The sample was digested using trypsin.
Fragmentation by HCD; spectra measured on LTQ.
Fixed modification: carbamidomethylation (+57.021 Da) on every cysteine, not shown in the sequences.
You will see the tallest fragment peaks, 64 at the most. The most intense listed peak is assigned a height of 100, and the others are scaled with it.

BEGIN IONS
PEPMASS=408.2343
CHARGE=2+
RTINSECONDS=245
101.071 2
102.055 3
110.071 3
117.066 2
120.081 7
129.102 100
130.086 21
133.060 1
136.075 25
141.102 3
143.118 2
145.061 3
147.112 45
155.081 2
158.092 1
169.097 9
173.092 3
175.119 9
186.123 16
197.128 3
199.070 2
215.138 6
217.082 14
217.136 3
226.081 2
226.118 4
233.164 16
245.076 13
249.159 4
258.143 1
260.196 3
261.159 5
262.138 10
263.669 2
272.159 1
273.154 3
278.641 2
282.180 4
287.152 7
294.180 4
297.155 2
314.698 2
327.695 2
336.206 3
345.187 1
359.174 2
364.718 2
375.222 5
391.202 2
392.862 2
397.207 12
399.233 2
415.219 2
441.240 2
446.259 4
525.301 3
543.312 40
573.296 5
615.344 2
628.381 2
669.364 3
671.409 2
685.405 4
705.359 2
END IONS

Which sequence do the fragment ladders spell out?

The uncharged mass of the precursor at m/z 408.2343 (2+) is 814.454 Da.

Start at 19.018 (water plus a proton) and follow the y series from the C-terminus:
y1 147.112: +128.094 = K
y2 262.138: +115.026 = D
y3 375.222: +113.084 = L/I
y4 446.259: +71.037 = A
y5 543.312: +97.053 = P
y6 671.409: +128.097 = K
Whole peptide (MH+) minus the last y ion: 144.05 = possibly G + S

In the b series, reading runs from the N-terminus and begins at a proton (1.007):
b2 145.061: +144.054 = possibly G + S
b3 273.154: +128.093 = K
b5 441.240: +168.086 = possibly A + P
End of the b ladder to MH+ - H2O: 356.21 = residues left unassigned

Result: [144.054 Da]KPALDK, incomplete where a mass is shown. L stands for leucine or isoleucine, which have the same mass.

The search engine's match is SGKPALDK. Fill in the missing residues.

Gap 144.054 -> SG (144.053)
Peptide mass: 814.455 Da (calculated).

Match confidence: 0.99
Interpreted peaks:
117.066 → a2
129.102 → y1-H2O
130.086 → y1-NH3
145.061 → b2
147.112 → y1
262.138 → y2
272.159 → y5++
273.154 → b3
282.180 → int. PAL
327.695 → y6-NH3++
336.206 → y6++
364.718 → y7++
375.222 → y3
397.207 → int. PALD
399.233 → precursor-H2O++
441.240 → b5
446.259 → y4
525.301 → y5-H2O
543.312 → y5
671.409 → y6